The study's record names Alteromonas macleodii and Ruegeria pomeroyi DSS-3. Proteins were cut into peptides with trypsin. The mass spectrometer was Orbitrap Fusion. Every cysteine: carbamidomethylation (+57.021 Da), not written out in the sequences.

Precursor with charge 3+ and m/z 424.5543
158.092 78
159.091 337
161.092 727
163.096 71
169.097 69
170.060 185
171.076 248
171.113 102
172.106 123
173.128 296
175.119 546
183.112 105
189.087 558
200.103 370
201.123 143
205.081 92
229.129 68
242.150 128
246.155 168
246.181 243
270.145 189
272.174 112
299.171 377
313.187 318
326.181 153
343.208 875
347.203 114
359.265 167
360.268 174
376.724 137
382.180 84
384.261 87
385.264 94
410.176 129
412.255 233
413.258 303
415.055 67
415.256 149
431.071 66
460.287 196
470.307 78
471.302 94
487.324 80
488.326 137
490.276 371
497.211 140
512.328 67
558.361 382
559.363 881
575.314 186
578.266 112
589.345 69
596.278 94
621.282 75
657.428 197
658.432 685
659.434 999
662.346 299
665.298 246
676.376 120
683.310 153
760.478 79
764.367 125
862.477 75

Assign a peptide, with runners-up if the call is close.
SGGAHSVSVFPAR (prob. 99%)

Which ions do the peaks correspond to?
y1 175.12 | y2 246.16 | y3 343.21 | y3++ 172.11 | y4 490.28 | y5 589.35 | y6 676.38 | y8 862.48 | b5 410.18 | b6 497.21 | b7 596.28 | b8 683.31 | y1-NH3 158.09 | y2-NH3 229.13 | y3-NH3 326.18 | b7-H2O 578.27 | b8-H2O 665.30 | b9-H2O 764.37 | a5 382.18
Likely also present: STVAQLVK, 2+, precursor 423.26. Ions: b2 189.09 | y2 246.18 | y3 359.27 | y4 487.32 | y5 558.36 | y6 657.43